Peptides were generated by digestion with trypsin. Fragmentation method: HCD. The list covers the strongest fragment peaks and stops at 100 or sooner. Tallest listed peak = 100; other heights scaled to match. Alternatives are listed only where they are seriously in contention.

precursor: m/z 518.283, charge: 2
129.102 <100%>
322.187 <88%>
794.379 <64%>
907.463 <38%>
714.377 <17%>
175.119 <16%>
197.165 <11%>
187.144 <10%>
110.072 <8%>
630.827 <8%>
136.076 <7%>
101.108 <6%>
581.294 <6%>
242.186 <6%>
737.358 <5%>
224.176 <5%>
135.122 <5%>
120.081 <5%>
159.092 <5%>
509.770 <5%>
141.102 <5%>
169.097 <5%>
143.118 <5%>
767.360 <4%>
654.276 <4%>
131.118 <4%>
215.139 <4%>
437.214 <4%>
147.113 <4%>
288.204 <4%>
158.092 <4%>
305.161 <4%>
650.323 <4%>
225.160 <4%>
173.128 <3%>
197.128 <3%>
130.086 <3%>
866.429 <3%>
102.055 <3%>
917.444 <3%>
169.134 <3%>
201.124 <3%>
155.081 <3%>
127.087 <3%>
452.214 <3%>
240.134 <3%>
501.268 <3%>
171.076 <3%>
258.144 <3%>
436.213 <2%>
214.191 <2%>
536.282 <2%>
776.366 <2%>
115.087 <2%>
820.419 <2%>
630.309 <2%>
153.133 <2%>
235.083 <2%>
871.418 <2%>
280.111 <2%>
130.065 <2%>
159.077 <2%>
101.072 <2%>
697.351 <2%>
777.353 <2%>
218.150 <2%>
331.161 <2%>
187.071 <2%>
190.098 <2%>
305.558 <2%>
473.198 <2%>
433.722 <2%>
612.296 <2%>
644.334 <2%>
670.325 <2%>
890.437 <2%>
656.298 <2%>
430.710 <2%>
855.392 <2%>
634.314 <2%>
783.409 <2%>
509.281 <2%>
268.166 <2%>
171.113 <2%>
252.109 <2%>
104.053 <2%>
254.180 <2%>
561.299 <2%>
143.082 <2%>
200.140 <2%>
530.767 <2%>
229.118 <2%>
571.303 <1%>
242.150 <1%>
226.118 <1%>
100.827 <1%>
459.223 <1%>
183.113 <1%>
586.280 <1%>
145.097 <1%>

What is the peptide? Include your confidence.
KLGSNVDFR
Estimated confidence: secure

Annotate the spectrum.
mz,ion
101.11,a1
120.08,Imm-F
143.12,internal-LG-CO
158.09,y1-NH3
171.11,internal-LG
175.12,y1
214.19,a2
224.18,b2-H2O
225.16,b2-NH3
240.13,internal-LGS-H2O
242.19,b2
258.14,internal-LGS
305.16,y2-NH3
322.19,y2
437.21,y3
509.28,precursor-H2O^2+
509.77,precursor-NH3^2+
536.28,y4
650.32,y5
697.35,b7-NH3
714.38,b7
737.36,y6
776.37,y7-H2O
777.35,y7-NH3
794.38,y7
890.44,y8-NH3
907.46,y8

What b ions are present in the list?
b2 and b7.